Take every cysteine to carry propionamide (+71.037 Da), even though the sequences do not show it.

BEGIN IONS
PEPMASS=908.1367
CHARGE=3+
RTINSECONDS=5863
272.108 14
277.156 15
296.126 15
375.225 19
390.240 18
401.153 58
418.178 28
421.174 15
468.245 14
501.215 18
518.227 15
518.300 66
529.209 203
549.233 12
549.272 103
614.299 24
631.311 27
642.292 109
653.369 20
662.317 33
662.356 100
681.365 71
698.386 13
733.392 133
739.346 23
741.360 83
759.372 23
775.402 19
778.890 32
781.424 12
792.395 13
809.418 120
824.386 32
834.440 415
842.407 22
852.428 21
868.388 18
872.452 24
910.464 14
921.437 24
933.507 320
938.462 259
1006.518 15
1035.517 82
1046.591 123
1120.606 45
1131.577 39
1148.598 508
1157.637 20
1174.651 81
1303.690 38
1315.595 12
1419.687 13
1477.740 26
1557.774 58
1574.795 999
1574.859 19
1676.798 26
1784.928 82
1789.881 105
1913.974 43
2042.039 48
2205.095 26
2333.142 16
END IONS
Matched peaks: {"375.23": "y3", "549.27": "y4", "662.36": "y5", "733.39": "y6", "834.44": "y7", "933.51": "y8", "1046.59": "y9", "1174.65": "y10", "1303.69": "y11", "1477.74": "y12", "1574.80": "y13", "1784.93": "y15", "1913.97": "y16", "2042.04": "y17", "2205.10": "y18", "2333.14": "y19", "277.16": "b2", "390.24": "b3", "518.30": "b4", "681.37": "b5", "809.42": "b6", "938.46": "b7", "1035.52": "b8", "1148.60": "b9", "1419.69": "b11", "1676.80": "b13", "1789.88": "b14", "1557.77": "y13-NH3", "778.89": "y13-H2O++", "792.40": "b6-NH3", "921.44": "b7-NH3", "1131.58": "b9-NH3", "653.37": "a5", "781.42": "a6", "910.46": "a7", "1120.61": "a9", "272.11": "int(PC)", "421.17": "int(YQE)", "468.25": "int(QEPI)", "518.23": "int(YQEP)", "529.21": "int(PCEQ)", "549.23": "int(QYQE)", "642.29": "int(PCEQL)", "739.35": "int(PIPCEQ)", "741.36": "int(PCEQLV)"}
Putative IDs: {"YLLQYQEPIPCEQLVTALCDIK": "99%"}
Mods: only the fixed ones
Molecular formula: C123H196N28O37S2
Calculated mass: 2721.3758 Da
Error: +4.6 ppm
Explained intensity: 91%
Bonds covered: 18 of 21
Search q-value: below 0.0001
Protein's organism: Homo sapiens
Observed mass: 2721.388 Da
Order taken from the database: Y1-L2, D20-K22

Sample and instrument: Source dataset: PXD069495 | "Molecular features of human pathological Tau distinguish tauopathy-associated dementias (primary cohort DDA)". The sample is from Homo sapiens. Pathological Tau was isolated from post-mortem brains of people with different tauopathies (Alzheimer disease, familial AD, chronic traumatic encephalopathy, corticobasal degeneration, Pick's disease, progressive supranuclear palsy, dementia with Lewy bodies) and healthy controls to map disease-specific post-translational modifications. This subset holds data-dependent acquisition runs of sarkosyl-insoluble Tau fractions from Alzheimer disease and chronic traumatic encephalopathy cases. Conditions of this sample: material: cerebral cortex; clinical group: Alzheimer disease; extract: sarkosyl-insoluble fraction. The protein sample was treated with trypsin for digestion. The peptides were measured on timsTOF Pro.